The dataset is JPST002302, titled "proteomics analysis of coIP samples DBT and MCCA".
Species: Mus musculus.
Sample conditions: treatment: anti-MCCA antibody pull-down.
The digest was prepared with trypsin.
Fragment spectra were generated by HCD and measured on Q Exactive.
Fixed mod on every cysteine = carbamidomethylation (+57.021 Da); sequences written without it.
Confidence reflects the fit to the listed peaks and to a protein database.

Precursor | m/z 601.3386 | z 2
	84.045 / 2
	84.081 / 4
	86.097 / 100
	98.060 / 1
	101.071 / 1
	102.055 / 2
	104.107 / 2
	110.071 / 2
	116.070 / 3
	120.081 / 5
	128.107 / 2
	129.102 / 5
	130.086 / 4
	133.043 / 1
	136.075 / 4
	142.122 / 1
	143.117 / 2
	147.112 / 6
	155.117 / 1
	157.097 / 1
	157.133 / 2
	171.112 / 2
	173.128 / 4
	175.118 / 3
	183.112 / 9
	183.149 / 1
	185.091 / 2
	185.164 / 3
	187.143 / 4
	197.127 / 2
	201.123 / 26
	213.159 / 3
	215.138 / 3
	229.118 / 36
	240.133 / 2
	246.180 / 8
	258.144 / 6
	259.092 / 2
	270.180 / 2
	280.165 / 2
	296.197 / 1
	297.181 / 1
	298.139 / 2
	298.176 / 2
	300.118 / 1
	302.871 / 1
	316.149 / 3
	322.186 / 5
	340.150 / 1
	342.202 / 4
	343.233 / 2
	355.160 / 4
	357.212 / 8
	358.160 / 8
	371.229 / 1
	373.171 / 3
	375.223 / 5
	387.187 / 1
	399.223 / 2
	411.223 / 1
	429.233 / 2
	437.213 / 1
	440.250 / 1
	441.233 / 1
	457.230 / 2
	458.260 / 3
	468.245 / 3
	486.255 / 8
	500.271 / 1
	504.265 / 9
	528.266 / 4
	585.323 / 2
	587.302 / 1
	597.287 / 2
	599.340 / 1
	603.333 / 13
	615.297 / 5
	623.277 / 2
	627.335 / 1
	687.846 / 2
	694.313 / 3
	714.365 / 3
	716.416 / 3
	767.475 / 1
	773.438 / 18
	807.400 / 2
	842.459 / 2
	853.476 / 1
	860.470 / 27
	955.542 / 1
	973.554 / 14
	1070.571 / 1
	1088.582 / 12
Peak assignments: imm. E-H2O at 84.045, imm. K-NH3 at 84.081, imm. L/I at 86.097, imm. E at 102.055, y1-H2O at 129.102, y1-NH3 at 130.086, internal-GI-CO at 143.117, y1 at 147.112, internal-GI at 171.112, internal-IV-CO at 185.164, a2 at 201.123, internal-IV at 213.159, b2 at 229.118, internal-LSG-H2O at 240.133, y2 at 246.180, internal-LSG at 258.144, internal-EE at 259.092, internal-GIV at 270.180, internal-DLS-H2O at 298.139, internal-DLS at 316.149, internal-VEE-H2O at 340.150, b3 at 342.202, y3-H2O at 357.212, internal-VEE at 358.160, internal-LSGI at 371.229, internal-DLSG at 373.171, y3 at 375.223, internal-GIVE at 399.223, b4-H2O at 411.223, b4 at 429.233, internal-VEEV at 457.230, a5 at 458.260, b5-H2O at 468.245, b5 at 486.255, y4 at 504.265, y5-H2O at 585.323, b6 at 599.340, y5 at 603.333, y6 at 716.416, y7 at 773.438, y8-H2O at 842.459, y8 at 860.470, y9-H2O at 955.542, y9 at 973.554, y10-H2O at 1070.571, y10 at 1088.582
Likeliest peptide: IDLSGIVEEVK - near certain
Modified residues: none
Molecular formula: C53H92N12O19
Mass error: +2.1 ppm
Cleavages seen: 10 of 10
From protein: Keratin, type II cytoskeletal 80 (Krt80, Q0VBK2)
Protein positions: 246-256
Neutral mass: 1200.663 Da
Residues the ladder does not order: none